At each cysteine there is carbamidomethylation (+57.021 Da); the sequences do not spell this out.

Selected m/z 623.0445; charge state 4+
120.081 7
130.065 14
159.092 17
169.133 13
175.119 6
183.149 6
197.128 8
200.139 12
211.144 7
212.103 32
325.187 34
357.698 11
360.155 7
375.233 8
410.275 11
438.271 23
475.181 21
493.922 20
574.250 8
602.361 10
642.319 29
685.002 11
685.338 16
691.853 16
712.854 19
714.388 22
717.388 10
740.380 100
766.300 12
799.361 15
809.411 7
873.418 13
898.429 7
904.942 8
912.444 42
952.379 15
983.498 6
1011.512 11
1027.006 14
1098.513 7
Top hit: DTDRDYWLSAEEAKDYGLVSR
Estimated confidence: fairly high
Modifications: none
Elemental formula: C108H161N29O39
Precursor mass error: -0.7 ppm
Bond coverage: 5 of 20
Measured neutral mass: 2488.149 Da
Fragment matches: [(159.092, "imm. W"), (175.119, "y1"), (712.854, "y13^2"), (766.300, "b6"), (809.411, "y7"), (952.379, "b7")]
Probably mixed in: IPNIPFDDVPVGKDEHDNIVTR, 4+, precursor 623.32. Ions: b2 211.144, b3 325.187, y3 375.233, b4 438.271, y5 602.361, y6 717.388, b8 912.444, b9 1011.512, y9 1098.513

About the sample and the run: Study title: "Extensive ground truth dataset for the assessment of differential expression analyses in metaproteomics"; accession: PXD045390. Protein digestion was performed with trypsin. Acquisition details: instrument Orbitrap Exploris 480, fragmentation HCD.